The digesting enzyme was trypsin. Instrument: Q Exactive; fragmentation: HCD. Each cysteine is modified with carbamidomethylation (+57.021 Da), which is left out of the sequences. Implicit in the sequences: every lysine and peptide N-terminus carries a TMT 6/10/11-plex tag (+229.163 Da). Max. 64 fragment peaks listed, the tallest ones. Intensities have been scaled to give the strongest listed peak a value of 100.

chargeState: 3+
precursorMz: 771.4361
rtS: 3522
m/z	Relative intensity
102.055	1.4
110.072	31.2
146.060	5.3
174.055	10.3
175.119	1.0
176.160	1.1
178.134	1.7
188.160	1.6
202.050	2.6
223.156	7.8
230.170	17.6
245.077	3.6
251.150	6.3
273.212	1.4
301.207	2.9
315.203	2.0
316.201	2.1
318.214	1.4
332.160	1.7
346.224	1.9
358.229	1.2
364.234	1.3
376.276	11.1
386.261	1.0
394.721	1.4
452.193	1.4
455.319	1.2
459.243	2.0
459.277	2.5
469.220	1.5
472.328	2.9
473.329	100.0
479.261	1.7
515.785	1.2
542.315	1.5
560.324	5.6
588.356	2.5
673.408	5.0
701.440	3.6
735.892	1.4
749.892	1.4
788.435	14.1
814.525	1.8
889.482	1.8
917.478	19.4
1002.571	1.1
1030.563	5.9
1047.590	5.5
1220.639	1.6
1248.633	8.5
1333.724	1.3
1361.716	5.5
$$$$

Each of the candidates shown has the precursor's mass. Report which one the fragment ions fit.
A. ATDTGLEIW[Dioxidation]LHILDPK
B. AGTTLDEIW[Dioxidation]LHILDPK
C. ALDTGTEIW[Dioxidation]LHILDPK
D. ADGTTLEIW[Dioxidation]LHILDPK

B.

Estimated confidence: fairly confident
Ions assigned: 376.28 y1; 473.33 y2; 588.36 y3; 701.44 y4; 814.53 y5; 301.21 b1; 358.23 b2; 459.28 b3; 560.32 b4; 673.41 b5; 788.44 b6; 917.48 b7; 1030.56 b8; 1248.63 b9; 1361.72 b10; 749.89 b11²⁺; 455.32 y2-H2O; 542.32 b4-H2O; 273.21 a1; 889.48 a7; 1002.57 a8; 1220.64 a9; 1333.72 a10; 223.16 int(LH-CO); 245.08 int(DE); 251.15 int(LH); 332.16 int(IW[Dioxidation]); 364.23 int(LHI); 469.22 int(W[Dioxidation]LH); 479.26 int(HILD); 102.06 imm(E); 110.07 imm(H); 230.17 whole tag